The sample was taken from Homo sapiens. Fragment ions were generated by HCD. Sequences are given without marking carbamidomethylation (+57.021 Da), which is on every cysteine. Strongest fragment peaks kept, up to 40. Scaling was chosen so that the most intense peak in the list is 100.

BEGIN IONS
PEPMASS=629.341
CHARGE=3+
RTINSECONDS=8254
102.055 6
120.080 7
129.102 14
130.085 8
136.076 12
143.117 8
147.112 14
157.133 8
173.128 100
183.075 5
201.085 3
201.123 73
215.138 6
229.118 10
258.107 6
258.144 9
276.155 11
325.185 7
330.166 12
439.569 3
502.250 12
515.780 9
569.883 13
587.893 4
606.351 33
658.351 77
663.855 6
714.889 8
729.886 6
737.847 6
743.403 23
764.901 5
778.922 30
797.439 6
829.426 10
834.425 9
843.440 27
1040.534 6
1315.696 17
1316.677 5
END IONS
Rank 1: SLEAGLPLQVRGYPEEK, fairly confident
Molecular formula: C84H136N22O27; Calculated monoisotopic mass: 1884.9945 Da; Matched intensity: 74%; Bonds covered: 8 of 16; Source protein: Chromogranin-A (CHGA, P10645); Protein positions: 402-418; Protein's organism: Homo sapiens
Interpreted peaks: 102.055 -> immonium E, 129.102 -> y1-H2O, 130.085 -> y1-NH3, 136.076 -> immonium Y, 147.112 -> y1, 173.128 -> a2, 183.075 -> int(EA-H2O), 201.085 -> int(EA), 201.123 -> b2, 258.107 -> int(EAG), 258.144 -> y2-H2O, 276.155 -> y2, 330.166 -> b3, 502.250 -> y4, 658.351 -> y11²⁺, 714.889 -> y12²⁺, 743.403 -> y13²⁺, 778.922 -> y14²⁺, 843.440 -> y15²⁺, 1315.696 -> y11